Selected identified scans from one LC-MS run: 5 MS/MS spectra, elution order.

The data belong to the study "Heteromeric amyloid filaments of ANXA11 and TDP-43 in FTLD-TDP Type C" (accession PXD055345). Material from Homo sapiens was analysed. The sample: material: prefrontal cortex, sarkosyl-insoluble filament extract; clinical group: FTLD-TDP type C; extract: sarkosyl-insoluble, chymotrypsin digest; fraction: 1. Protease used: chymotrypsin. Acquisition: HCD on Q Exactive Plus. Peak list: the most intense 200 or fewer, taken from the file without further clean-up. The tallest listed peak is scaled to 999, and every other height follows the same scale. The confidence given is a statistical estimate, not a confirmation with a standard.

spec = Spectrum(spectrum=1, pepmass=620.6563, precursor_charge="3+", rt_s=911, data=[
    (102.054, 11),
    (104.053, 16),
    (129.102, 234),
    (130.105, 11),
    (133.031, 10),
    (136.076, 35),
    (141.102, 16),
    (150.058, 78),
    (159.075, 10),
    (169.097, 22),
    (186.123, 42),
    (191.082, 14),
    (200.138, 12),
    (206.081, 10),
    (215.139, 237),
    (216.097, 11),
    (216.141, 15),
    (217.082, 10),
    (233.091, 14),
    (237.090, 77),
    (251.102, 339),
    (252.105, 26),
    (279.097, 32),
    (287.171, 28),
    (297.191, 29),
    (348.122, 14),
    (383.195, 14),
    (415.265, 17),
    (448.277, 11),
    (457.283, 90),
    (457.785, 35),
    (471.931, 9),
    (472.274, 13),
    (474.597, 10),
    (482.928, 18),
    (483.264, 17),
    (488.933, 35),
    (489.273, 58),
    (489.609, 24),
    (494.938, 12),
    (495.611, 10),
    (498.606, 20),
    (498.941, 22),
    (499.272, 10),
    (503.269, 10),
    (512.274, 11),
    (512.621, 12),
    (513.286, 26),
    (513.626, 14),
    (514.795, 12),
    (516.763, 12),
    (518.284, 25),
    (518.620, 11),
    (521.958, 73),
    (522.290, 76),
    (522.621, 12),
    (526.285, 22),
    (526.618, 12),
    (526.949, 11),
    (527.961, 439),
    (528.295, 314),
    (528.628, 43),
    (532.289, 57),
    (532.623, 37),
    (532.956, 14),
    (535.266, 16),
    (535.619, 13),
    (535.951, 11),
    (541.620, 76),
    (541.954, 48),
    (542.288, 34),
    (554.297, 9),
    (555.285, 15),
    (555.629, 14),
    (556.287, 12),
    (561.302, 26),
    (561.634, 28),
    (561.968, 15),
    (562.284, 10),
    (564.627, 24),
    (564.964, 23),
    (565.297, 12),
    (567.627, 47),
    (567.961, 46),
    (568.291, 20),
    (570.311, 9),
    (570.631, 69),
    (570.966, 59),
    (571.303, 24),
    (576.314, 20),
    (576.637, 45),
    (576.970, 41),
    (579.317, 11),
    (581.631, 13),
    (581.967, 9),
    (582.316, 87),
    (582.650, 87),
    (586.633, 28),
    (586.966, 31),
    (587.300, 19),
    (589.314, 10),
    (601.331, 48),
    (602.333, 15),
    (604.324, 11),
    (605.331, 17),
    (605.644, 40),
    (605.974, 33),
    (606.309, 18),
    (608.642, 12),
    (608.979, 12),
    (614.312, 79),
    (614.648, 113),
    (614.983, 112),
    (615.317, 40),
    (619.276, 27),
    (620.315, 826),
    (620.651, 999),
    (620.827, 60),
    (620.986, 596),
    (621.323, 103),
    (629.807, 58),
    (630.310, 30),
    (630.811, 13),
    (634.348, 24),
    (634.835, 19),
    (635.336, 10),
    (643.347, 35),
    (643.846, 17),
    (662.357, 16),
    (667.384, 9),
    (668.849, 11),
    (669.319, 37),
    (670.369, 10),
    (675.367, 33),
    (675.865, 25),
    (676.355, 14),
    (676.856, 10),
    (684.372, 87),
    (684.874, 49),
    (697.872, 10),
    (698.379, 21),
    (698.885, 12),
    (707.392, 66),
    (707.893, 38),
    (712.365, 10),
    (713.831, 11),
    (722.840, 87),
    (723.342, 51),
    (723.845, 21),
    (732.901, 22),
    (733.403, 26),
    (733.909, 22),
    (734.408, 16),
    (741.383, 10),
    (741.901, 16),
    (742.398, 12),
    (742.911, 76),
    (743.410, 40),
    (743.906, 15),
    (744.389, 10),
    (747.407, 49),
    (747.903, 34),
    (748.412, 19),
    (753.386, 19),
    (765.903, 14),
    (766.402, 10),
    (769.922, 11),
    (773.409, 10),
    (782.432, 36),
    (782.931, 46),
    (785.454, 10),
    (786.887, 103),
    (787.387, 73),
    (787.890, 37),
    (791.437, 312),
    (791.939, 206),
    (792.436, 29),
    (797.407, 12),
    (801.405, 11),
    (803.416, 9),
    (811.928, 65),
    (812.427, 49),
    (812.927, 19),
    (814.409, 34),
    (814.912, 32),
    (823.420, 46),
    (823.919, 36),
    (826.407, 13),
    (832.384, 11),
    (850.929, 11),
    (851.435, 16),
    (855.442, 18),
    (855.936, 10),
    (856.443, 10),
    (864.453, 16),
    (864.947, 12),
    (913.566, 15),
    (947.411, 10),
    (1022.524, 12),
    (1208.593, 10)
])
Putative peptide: DYPAKQEDKGRAKGTPV
Reliability: very high
Formula: C80H130N24O27; Monoisotopic mass: 1858.9537 Da; Precursor mass error: -3.6 ppm; Order not shown by the fragments: K9-K13, G14-T15, P16-V17
Marked peaks: 215.139 y2+, 913.566 y9+, 457.283 y9++, 514.795 y10++, 579.317 y11++, 643.347 y12++, 707.392 y13++, 742.911 y14++, 495.611 y14+++, 791.437 y15++, 527.961 y15+++, 582.316 y16+++, 279.097 b2+, 832.384 b7+, 947.411 b8+, 744.389 b13++, 823.420 b15++, 448.277 y9-H2O++, 570.311 y11-H2O++, 634.835 y12-NH3++, 782.432 y15-H2O++, 782.931 y15-NH3++, 864.453 y16-NH3++, 814.409 b15-H2O++, 251.102 a2+, 614.648 p-H2O+++, 287.171 internal-KGT, 297.191 internal-PAK, 554.297 internal-PAKQE, 669.319 internal-PAKQED, 102.054 immonium E, 136.076 immonium Y, 216.141 y2+ 13C, 252.105 a2+ 13C, 457.785 y9++ 13C, 528.295 y15+++ 13C, 528.628 y15+++ 13C2, 582.650 y16+++ 13C, 614.983 p-H2O+++ 13C, 615.317 p-H2O+++ 13C2, 635.336 y12-NH3++ 13C, 643.846 y12++ 13C, 707.893 y13++ 13C, 743.410 y14++ 13C, 743.906 y14++ 13C2, 791.939 y15++ 13C, 792.436 y15++ 13C2, 814.912 b15-H2O++ 13C, 823.919 b15++ 13C

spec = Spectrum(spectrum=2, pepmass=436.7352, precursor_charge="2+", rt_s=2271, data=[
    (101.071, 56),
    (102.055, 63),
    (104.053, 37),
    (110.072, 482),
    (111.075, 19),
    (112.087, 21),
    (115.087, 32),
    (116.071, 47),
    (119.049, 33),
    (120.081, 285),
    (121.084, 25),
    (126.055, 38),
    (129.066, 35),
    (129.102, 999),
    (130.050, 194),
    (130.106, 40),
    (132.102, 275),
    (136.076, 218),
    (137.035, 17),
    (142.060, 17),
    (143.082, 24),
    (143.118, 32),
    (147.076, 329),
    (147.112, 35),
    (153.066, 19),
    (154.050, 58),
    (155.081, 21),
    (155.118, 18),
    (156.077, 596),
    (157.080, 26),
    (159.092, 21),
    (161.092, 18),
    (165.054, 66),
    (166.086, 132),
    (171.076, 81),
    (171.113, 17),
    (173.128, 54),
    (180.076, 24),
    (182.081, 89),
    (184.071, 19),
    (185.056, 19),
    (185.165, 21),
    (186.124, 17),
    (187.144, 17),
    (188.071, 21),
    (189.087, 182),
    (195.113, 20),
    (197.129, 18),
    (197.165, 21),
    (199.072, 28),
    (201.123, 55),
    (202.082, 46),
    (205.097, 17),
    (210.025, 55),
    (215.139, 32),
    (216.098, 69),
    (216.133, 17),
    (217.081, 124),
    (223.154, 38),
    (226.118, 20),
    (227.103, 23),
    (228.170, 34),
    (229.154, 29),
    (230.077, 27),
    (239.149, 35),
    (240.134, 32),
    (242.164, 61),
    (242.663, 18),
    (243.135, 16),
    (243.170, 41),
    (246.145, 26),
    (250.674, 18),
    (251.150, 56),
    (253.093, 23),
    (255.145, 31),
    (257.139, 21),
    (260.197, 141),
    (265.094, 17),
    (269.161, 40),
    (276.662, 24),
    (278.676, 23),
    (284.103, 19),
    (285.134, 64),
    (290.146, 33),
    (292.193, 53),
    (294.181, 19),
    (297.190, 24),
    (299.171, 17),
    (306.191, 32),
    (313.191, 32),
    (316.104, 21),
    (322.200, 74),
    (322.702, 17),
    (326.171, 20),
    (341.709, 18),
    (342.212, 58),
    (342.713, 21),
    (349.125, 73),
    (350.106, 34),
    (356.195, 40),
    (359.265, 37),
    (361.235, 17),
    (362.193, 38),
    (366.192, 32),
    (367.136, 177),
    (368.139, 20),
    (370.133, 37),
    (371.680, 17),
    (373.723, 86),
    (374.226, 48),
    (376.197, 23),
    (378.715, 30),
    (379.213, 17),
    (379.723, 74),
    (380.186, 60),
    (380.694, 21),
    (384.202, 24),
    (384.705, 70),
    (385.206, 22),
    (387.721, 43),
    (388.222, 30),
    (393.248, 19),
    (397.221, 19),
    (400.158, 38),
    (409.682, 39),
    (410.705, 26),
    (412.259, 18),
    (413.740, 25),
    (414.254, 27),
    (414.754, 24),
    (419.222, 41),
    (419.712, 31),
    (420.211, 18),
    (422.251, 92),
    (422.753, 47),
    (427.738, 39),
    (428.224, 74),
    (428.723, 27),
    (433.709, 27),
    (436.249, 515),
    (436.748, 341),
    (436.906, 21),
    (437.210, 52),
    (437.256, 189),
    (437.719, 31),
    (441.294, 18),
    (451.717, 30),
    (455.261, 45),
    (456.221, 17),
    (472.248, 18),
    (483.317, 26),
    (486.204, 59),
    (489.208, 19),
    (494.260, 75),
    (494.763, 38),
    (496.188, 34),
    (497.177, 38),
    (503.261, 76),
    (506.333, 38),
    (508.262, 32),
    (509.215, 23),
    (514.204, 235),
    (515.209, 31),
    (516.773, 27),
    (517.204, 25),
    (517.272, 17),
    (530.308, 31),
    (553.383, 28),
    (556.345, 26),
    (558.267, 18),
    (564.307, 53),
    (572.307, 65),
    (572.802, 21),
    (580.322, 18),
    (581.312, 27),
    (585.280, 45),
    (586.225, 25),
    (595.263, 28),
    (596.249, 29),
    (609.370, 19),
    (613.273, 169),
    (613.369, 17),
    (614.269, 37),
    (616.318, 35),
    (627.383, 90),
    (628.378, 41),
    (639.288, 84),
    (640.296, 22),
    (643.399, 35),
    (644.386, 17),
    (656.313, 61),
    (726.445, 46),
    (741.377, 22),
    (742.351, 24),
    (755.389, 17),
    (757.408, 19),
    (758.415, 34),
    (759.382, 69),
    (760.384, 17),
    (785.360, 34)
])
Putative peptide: NDHFVKL
Reliability: very high
Formula: C40H61N11O11; Monoisotopic mass: 871.4552 Da; Precursor mass error: +0.7 ppm; Order not shown by the fragments: none
Marked peaks: 132.102 y1+, 260.197 y2+, 359.265 y3+, 506.333 y4+, 322.200 y5++, 758.415 y6+, 230.077 b2+, 367.136 b3+, 514.204 b4+, 613.273 b5+, 349.125 b3-H2O+, 350.106 b3-NH3+, 497.177 b4-NH3+, 595.263 b5-H2O+, 596.249 b5-NH3+, 202.082 a2+, 585.280 a5+, 428.224 p-NH3++, 384.202 internal-HFV, 400.158 internal-DHF, 110.072 immonium H, 120.081 immonium F, 111.075 immonium H 13C, 121.084 immonium F 13C, 322.702 y5++ 13C, 368.139 b3+ 13C, 428.723 p-NH3++ 13C, 515.209 b4+ 13C

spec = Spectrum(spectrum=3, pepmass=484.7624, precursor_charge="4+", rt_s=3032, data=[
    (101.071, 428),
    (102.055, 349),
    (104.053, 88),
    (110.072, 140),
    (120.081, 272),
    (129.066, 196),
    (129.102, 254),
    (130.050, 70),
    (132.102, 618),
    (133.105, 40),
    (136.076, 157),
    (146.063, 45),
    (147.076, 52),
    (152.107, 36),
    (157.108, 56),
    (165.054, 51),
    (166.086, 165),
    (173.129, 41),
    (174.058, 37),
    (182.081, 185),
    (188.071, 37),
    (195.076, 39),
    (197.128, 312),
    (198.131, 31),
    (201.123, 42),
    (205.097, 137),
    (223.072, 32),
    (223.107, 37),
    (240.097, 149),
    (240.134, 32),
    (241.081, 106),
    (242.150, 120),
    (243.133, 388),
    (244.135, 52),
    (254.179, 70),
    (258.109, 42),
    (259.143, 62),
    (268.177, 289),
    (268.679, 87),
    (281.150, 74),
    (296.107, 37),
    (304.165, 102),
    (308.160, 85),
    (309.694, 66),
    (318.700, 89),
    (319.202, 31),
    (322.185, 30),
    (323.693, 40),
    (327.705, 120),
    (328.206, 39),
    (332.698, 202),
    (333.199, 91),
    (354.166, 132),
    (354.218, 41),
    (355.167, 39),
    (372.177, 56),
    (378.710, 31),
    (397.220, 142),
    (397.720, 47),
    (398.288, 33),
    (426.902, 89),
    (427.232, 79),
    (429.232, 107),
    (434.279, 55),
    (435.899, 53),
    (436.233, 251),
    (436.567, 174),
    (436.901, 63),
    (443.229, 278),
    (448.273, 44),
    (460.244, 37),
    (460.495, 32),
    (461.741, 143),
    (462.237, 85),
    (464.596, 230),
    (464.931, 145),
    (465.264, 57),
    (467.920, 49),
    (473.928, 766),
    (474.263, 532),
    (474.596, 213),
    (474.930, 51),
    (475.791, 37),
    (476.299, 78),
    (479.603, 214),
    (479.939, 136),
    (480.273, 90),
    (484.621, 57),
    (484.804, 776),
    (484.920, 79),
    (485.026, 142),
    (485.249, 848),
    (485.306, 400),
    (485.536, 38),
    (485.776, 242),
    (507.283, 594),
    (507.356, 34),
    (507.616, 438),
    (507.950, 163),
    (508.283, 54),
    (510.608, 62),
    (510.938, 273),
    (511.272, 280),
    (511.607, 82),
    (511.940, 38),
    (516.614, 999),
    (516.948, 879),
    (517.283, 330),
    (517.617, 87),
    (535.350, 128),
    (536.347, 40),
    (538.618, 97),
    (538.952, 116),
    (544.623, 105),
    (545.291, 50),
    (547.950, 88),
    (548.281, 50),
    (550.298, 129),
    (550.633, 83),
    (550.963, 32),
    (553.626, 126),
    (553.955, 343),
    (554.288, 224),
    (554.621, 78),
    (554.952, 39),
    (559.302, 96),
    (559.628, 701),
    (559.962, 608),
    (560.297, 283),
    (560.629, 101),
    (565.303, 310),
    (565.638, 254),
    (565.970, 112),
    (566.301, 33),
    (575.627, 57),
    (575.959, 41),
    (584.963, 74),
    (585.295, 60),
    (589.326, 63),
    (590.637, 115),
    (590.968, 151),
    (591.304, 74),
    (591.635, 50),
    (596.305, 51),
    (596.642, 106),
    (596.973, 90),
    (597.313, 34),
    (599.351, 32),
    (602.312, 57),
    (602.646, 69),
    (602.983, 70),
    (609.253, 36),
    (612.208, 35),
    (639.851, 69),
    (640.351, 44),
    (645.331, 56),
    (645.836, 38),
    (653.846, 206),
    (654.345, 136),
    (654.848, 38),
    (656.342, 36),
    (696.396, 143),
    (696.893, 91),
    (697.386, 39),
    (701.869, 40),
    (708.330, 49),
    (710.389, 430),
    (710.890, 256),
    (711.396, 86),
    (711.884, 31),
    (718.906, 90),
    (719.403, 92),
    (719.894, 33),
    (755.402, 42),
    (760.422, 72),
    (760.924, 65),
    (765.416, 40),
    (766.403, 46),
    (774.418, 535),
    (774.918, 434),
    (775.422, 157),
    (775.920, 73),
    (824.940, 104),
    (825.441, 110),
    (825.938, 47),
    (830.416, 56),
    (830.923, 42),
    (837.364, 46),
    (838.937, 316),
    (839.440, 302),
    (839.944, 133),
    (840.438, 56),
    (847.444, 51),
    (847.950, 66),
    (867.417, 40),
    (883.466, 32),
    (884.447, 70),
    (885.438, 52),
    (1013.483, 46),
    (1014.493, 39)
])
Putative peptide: RKIHEEEVRELQEQL
Reliability: very high
Formula: C82H138N26O28; Monoisotopic mass: 1935.0174 Da; Precursor mass error: +1.6 ppm; Order not shown by the fragments: R1-I3
Marked peaks: 132.102 y1+, 398.288 b3+, 535.350 b4+, 268.177 b4++, 332.698 b5++, 397.220 b6++, 461.741 b7++, 308.160 b7+++, 511.272 b8++, 589.326 b9++, 653.846 b10++, 436.233 b10+++, 710.389 b11++, 473.928 b11+++, 774.418 b12++, 516.614 b12+++, 838.937 b13++, 559.628 b13+++, 602.312 b14+++, 242.150 y2-H2O+, 243.133 y2-NH3+, 372.177 y3-NH3+, 323.693 b5-H2O++, 645.331 b10-NH3++, 701.869 b11-NH3++, 765.416 b12-H2O++, 240.097 internal-QE-H2O, 258.109 internal-QE, 508.283 internal-KIHE, 101.071 immonium Q, 102.055 immonium E, 110.072 immonium H, 133.105 y1+ 13C, 244.135 y2-NH3+ 13C, 268.679 b4++ 13C, 333.199 b5++ 13C, 397.720 b6++ 13C, 436.567 b10+++ 13C, 436.901 b10+++ 13C2, 474.263 b11+++ 13C, 474.596 b11+++ 13C2, 474.930 b11+++ 13C3, 516.948 b12+++ 13C, 517.283 b12+++ 13C2, 517.617 b12+++ 13C3, 559.962 b13+++ 13C, 560.297 b13+++ 13C2, 560.629 b13+++ 13C3, 602.646 b14+++ 13C, 602.983 b14+++ 13C2, 645.836 b10-NH3++ 13C, 654.345 b10++ 13C, 654.848 b10++ 13C2, 710.890 b11++ 13C, 711.396 b11++ 13C2, 774.918 b12++ 13C, 775.422 b12++ 13C2, 775.920 b12++ 13C3, 839.440 b13++ 13C, 839.944 b13++ 13C2, 840.438 b13++ 13C3

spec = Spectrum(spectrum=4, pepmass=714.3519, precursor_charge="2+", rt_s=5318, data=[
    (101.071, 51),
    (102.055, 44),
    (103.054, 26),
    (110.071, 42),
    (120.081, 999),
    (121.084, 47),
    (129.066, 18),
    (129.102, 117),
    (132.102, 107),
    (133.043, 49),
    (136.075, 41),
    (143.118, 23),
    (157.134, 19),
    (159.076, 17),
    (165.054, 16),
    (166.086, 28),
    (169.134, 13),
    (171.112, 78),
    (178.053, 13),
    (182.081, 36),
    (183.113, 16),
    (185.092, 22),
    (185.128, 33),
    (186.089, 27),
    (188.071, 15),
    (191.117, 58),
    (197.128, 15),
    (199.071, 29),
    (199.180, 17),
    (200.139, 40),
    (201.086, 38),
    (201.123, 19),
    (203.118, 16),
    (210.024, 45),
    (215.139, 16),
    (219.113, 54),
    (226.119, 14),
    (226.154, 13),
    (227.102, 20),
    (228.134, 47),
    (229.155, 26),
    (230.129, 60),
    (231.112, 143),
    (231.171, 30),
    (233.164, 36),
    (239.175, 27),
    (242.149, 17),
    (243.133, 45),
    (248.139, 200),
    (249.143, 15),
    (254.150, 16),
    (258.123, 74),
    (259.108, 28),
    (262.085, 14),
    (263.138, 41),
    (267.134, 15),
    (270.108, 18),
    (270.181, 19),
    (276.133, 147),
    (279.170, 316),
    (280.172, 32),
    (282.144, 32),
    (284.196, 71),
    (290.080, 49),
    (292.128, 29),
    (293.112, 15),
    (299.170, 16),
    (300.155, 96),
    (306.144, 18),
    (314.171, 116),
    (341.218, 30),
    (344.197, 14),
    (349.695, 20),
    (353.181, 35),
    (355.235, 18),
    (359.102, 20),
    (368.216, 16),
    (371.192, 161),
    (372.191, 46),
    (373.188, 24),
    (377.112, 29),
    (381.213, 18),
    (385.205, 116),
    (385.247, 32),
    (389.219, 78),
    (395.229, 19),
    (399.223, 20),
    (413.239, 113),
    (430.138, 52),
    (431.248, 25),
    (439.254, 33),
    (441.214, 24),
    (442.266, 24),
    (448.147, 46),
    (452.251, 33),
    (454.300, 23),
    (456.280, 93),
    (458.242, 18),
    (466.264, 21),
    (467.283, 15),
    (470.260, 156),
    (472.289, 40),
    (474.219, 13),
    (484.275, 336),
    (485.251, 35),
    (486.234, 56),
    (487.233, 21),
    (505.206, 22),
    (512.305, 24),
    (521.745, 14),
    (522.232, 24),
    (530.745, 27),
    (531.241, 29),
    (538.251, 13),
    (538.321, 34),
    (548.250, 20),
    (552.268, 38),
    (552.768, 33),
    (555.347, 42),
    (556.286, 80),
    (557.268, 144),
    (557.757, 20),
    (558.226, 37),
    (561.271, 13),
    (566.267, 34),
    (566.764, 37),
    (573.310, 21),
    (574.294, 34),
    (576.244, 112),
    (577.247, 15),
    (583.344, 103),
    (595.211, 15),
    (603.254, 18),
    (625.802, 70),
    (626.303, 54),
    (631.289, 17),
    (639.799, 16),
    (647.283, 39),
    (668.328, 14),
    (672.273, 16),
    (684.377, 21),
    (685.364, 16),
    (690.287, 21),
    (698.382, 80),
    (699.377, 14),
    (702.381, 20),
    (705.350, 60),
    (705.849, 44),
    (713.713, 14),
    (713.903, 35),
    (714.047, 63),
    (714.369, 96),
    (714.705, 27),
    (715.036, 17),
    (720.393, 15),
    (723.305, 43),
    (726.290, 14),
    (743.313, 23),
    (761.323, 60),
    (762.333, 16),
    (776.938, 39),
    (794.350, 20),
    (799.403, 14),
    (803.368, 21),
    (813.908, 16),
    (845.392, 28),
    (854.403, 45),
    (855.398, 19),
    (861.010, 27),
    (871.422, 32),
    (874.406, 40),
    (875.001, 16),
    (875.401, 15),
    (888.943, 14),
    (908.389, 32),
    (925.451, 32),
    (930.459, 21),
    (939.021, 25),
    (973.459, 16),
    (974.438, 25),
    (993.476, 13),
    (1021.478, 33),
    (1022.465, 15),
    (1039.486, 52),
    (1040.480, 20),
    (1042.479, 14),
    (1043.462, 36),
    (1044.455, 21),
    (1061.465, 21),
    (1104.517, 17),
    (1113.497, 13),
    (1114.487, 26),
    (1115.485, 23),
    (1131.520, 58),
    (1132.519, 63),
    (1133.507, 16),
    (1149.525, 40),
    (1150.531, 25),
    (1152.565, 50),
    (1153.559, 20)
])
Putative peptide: QFLNAKC(+57.02)ESAFL
Reliability: very high
Formula: C64H98N16O19S; Monoisotopic mass: 1426.6915 Da; Precursor mass error: -1.6 ppm; Order not shown by the fragments: Q1-F2, C7-A10
Marked peaks: 132.102 y1+, 279.170 y2+, 854.403 y7+, 925.451 y8+, 1039.486 y9+, 1152.565 y10+, 276.133 b2+, 389.219 b3+, 574.294 b5+, 702.381 b6+, 1149.525 b10+, 1021.478 y9-H2O+, 1022.465 y9-NH3+, 258.123 b2-H2O+, 259.108 b2-NH3+, 485.251 b4-H2O+, 486.234 b4-NH3+, 556.286 b5-H2O+, 557.268 b5-NH3+, 684.377 b6-H2O+, 685.364 b6-NH3+, 845.392 b7-NH3+, 973.459 b8-H2O+, 974.438 b8-NH3+, 1061.465 b9-NH3+, 530.745 b9-H2O++, 531.241 b9-NH3++, 1131.520 b10-H2O+, 1132.519 b10-NH3+, 566.267 b10-H2O++, 566.764 b10-NH3++, 639.799 b11-H2O++, 101.071 a1+, 248.139 a2+, 705.350 p-H2O++, 159.076 internal-SA, 186.089 internal-NA, 191.117 internal-AF-CO, 200.139 internal-AK, 219.113 internal-AF, 228.134 internal-LN, 262.085 internal-C(+57.02)E-CO, 290.080 internal-C(+57.02)E, 299.170 internal-LNA, 306.144 internal-SAF, 359.102 internal-C(+57.02)ES-H2O, 377.112 internal-C(+57.02)ES, 448.147 internal-C(+57.02)ESA, 505.206 internal-KC(+57.02)ES, 102.055 immonium E, 120.081 immonium F, 133.043 immonium C(cam), 121.084 immonium F 13C, 249.143 a2+ 13C, 280.172 y2+ 13C, 487.233 b4-NH3+ 13C, 705.849 p-H2O++ 13C, 1150.531 b10+ 13C, 1153.559 y10+ 13C

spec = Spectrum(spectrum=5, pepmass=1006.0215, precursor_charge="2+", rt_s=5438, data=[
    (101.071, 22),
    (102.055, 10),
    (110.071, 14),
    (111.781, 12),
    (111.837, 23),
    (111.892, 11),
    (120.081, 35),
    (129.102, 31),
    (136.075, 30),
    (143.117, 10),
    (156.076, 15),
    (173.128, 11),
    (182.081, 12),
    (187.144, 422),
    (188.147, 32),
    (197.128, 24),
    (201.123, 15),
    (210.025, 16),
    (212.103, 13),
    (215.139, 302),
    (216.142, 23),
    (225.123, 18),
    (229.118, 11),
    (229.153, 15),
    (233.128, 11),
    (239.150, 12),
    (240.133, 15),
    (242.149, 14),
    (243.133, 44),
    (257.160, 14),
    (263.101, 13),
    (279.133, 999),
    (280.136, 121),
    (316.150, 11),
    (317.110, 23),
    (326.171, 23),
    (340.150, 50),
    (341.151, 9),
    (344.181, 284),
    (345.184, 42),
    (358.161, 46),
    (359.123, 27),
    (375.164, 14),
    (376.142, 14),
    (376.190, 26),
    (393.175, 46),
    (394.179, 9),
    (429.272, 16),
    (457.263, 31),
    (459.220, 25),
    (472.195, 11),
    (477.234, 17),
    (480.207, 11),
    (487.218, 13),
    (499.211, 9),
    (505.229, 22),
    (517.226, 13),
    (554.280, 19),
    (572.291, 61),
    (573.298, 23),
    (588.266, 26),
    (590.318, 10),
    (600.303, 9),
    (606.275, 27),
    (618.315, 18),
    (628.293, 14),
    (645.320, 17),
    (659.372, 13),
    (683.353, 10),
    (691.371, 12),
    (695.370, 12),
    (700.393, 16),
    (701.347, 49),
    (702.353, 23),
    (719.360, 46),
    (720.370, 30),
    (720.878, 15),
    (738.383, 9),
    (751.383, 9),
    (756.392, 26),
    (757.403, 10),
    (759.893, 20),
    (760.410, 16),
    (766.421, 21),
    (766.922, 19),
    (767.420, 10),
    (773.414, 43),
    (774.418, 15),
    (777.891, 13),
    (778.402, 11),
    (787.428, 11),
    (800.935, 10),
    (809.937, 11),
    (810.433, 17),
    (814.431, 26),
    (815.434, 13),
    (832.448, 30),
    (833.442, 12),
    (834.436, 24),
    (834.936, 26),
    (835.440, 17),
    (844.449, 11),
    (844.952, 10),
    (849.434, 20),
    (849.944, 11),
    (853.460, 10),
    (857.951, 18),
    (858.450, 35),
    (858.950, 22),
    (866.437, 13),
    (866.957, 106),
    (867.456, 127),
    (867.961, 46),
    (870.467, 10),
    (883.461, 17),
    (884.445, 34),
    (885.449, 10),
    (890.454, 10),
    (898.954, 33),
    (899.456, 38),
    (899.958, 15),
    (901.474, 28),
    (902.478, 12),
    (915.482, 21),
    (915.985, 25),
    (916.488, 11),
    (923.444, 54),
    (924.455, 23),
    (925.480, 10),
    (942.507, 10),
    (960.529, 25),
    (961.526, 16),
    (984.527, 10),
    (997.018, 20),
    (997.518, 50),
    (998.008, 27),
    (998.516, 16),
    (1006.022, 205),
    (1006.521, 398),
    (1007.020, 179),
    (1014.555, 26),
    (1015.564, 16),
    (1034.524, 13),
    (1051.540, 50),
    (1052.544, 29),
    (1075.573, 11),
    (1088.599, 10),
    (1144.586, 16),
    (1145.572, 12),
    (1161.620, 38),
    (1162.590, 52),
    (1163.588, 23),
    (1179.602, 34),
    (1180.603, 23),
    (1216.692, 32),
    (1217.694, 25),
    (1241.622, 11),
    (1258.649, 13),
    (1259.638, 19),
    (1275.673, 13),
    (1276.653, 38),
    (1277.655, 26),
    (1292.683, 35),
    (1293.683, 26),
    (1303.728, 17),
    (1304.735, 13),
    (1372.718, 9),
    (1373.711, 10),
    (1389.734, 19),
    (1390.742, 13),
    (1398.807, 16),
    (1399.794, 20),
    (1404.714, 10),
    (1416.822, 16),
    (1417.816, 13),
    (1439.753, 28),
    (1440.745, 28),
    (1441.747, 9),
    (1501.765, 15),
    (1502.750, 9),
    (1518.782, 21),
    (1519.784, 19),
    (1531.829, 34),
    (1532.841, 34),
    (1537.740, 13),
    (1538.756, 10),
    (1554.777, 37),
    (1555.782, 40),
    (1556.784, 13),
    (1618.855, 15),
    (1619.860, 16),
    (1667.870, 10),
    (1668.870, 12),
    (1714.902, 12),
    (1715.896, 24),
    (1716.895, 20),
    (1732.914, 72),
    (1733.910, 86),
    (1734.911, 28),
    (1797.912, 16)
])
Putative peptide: TIEIDFLQKKSIDSNPY
Reliability: very high
Formula: C91H143N21O30; Monoisotopic mass: 2010.0310 Da; Precursor mass error: -1.3 ppm; Order not shown by the fragments: T1-I2, I12-D13
Marked peaks: 182.081 y1+, 279.133 y2+, 393.175 y3+, 480.207 y4+, 923.444 y8+, 1051.540 y9+, 1179.602 y10+, 1292.683 y11+, 1439.753 y12+, 1554.777 y13+, 777.891 y13++, 1667.870 y14+, 834.436 y14++, 898.954 y15++, 215.139 b2+, 344.181 b3+, 457.263 b4+, 572.291 b5+, 719.360 b6+, 832.448 b7+, 1088.599 b9+, 1216.692 b10+, 1303.728 b11+, 1531.829 b13+, 766.421 b13++, 1618.855 b14+, 809.937 b14++, 1732.914 b15+, 866.957 b15++, 915.482 b16++, 375.164 y3-H2O+, 1537.740 y13-NH3+, 197.128 b2-H2O+, 326.171 b3-H2O+, 554.280 b5-H2O+, 701.347 b6-H2O+, 814.431 b7-H2O+, 1398.807 b12-H2O+, 700.393 b12-NH3++, 800.935 b14-H2O++, 1714.902 b15-H2O+, 1715.896 b15-NH3+, 857.951 b15-H2O++, 858.450 b15-NH3++, 187.144 a2+, 429.272 a4+, 997.018 p-H2O++, 1006.022 p++, 173.128 internal-SI-CO, 201.123 internal-SI, 212.103 internal-NP, 225.123 internal-IE-H2O, 229.118 internal-ID, 242.149 internal-LQ, 243.133 internal-IE, 257.160 internal-QK, 263.101 internal-DF, 316.150 internal-SID, 317.110 internal-DSN, 340.150 internal-EID-H2O, 358.161 internal-EID, 505.229 internal-EIDF, 101.071 immonium Q, 102.055 immonium E, 120.081 immonium F, 136.075 immonium Y, 188.147 a2+ 13C, 216.142 b2+ 13C, 280.136 y2+ 13C, 341.151 internal-EID-H2O 13C, 345.184 b3+ 13C, 394.179 y3+ 13C, 573.298 b5+ 13C, 702.353 b6-H2O+ 13C, 766.922 b13++ 13C, 767.420 b13++ 13C2, 810.433 b14++ 13C, 815.434 b7-H2O+ 13C, 834.936 y14++ 13C, 835.440 y14++ 13C2, 858.950 b15-NH3++ 13C, 867.456 b15++ 13C, 867.961 b15++ 13C2, 899.456 y15++ 13C, 899.958 y15++ 13C2, 915.985 b16++ 13C, 916.488 b16++ 13C2, 924.455 y8+ 13C, 1006.521 p++ 13C, 1007.020 p++ 13C2, 1052.544 y9+ 13C, 1180.603 y10+ 13C, 1217.694 b10+ 13C, 1293.683 y11+ 13C, 1304.735 b11+ 13C, 1440.745 y12+ 13C, 1441.747 y12+ 13C2, 1532.841 b13+ 13C, 1538.756 y13-NH3+ 13C, 1555.782 y13+ 13C, 1556.784 y13+ 13C2, 1619.860 b14+ 13C, 1668.870 y14+ 13C, 1716.895 b15-NH3+ 13C, 1733.910 b15+ 13C, 1734.911 b15+ 13C2